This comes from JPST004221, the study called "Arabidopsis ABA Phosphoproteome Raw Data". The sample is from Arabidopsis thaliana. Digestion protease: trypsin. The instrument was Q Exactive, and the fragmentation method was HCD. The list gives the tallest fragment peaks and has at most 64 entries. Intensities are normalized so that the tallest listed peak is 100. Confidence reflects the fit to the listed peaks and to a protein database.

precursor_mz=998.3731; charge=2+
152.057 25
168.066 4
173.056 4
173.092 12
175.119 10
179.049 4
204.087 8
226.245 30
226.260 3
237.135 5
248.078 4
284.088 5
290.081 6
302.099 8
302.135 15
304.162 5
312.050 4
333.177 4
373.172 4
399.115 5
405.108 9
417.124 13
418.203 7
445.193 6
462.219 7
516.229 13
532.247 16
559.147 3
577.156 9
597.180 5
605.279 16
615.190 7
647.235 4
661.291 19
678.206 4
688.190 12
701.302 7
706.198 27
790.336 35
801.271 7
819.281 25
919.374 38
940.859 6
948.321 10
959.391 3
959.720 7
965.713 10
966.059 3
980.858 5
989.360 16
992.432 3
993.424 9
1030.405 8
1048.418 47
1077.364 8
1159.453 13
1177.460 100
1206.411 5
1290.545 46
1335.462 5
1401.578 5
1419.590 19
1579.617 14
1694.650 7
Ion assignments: y1 +R at 175.119 | y2 +E at 304.162 | y3 +N at 418.203 | y4 +N at 532.247 | y5 +E at 661.291 | y6 +E at 790.336 | y7 +E at 919.374 | y8 +E at 1048.418 | y9 +E at 1177.460 | y10 +I at 1290.545 | y11 +E at 1419.590 | y12 +C[+57.0215] at 1579.617 | y13 +D at 1694.650 | y15 2+ +GE at 940.859 | b2 +N[+0.9840]G at 173.056 | b3 +E at 302.099 | b4 +D at 417.124 | b5 +C[+57.0215] at 577.156 | b6 +E at 706.198 | b7 +I at 819.281 | b8 +E at 948.321 | b9 +E at 1077.364 | b10 +E at 1206.411 | b11 +E at 1335.462 | y8-H2O at 1030.405 | y9-H2O at 1159.453 | y11-H2O at 1401.578 | b3-H2O at 284.088 | b4-H2O at 399.115 | b5-H2O at 559.147 | b6-H2O at 688.190 | b7-H2O at 801.271 | a6 at 678.206 | precursor-H2O 2+ at 989.360 | int. C[+57.0215]E at 290.081 | int. EDC[+57.0215] at 405.108
Hits:
* N[+0.9840]GEDC[+57.0215]EIEEEEENNER [very high]
PTMs: deamidation on N1 and carbamidomethylation on C5
Molecular formula: C75H114N22O40S
Monoisotopic mass: 1994.7283 Da
Precursor error: +1.7 ppm